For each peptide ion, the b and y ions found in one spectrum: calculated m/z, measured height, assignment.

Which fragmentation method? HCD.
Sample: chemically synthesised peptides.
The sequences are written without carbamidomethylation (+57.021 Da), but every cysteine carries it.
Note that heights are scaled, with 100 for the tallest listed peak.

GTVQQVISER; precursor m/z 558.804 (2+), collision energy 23
159.076 8.3 b2
175.119 8.8 y1
258.145 7.1 b3
304.162 9.1 y2
386.203 23.1 b4
391.194 83.2 y3
430.235 46.3 y7^2
479.769 54.5 y8^2
504.278 78.5 y4
514.262 16.4 b5
530.293 5.2 y9^2
603.346 63.3 y5
613.330 30.1 b6
726.414 26.5 b7
731.405 100.0 y6
813.446 3.7 b8
859.463 78.8 y7
942.489 3.4 b9
958.532 14.1 y8

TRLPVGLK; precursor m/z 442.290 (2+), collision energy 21
147.113 55.6 y1
234.650 0.7 b4^2
258.156 5.7 b2
260.197 10.1 y2
312.695 6.5 b6^2
317.218 16.0 y3
369.237 10.8 b7^2
371.240 4.2 b3
391.766 1.9 y7^2
416.287 1.8 y4
513.340 7.2 y5
567.361 22.8 b5
624.383 54.9 b6
626.424 13.4 y6
737.467 100.0 b7

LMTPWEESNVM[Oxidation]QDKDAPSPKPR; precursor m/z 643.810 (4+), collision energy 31
175.119 13.6 y1
245.132 94.9 b2
249.163 22.5 y4^2
272.172 18.2 y2
341.206 19.0 y6^2
346.180 36.5 b3
376.724 33.7 y7^2
400.267 3.2 y3
462.566 5.2 y12^3
495.589 7.8 y13^3
497.319 40.4 y4
498.285 13.8 y9^2
533.603 3.3 y14^3
555.799 16.2 y10^2
562.614 4.8 y15^3
584.352 11.4 y5
605.628 8.6 y16^3
619.828 14.3 y11^2
648.642 8.0 y17^3
681.404 44.5 y6
693.346 33.6 y12^2
710.669 23.9 y18^3
742.880 13.8 y13^2
743.020 100.0 y19^3
752.441 25.1 y7
758.354 3.5 b6
776.702 34.8 y20^3
799.901 8.8 y14^2
843.417 37.8 y15^2
867.468 18.4 y8
907.939 35.2 y16^2
972.460 50.3 y17^2
995.563 8.4 y9
1065.500 26.7 y18^2
1110.590 5.8 y10
1238.649 4.9 y11

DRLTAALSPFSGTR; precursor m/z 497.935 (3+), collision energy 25
175.119 1.4 y1
210.614 0.1 y4^2
272.135 0.4 b2
276.167 0.5 y2
279.156 0.2 b5^2
284.148 2.1 y5^2
314.674 5.7 b6^2
332.674 100.0 y6^2
371.216 6.8 b7^2
376.190 24.9 y7^2
385.219 0.5 b3
414.732 16.3 b8^2
420.220 27.2 y4
432.732 0.3 y8^2
463.259 1.4 b9^2
468.251 0.5 y9^2
486.267 2.4 b4
536.793 0.2 b10^2
557.304 8.5 b5
567.289 25.4 y5
580.309 0.2 b11^2
610.835 0.1 y12^2
628.341 56.0 b6
664.341 95.7 y6
741.425 48.8 b7
751.373 22.0 y7
828.457 37.1 b8
864.457 2.1 y8